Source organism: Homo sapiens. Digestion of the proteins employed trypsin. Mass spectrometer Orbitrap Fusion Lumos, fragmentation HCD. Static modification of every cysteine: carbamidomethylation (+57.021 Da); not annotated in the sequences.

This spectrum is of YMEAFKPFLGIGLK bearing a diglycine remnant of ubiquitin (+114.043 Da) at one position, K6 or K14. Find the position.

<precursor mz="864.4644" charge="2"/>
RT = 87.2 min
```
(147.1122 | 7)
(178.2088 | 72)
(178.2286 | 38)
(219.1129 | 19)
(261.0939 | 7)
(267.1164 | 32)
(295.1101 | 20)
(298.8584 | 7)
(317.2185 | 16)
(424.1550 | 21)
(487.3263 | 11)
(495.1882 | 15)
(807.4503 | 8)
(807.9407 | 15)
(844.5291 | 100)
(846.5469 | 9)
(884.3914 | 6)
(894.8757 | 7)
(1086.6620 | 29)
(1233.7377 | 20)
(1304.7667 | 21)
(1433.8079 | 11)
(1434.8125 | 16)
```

The assignment to K6 agrees with y3+ at 317.2185, y5+ at 487.3263 and y8+ at 844.5291, while the assignment to K14 does not. It sits on K6: YMEAFK(+114.04)PFLGIGLK.

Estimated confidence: almost certain
Fragment matches:
- y1+, 147.1122
- int AF, 219.1129
- a2+, 267.1164
- b2+, 295.1101
- y3+, 317.2185
- b3+, 424.1550
- y5+, 487.3263
- b4+, 495.1882
- y8+, 844.5291
- b6+, 884.3914
- y9+, 1086.6620
- y10+, 1233.7377
- y11+, 1304.7667
- y12+, 1433.8079
- y12+ isotope, 1434.8125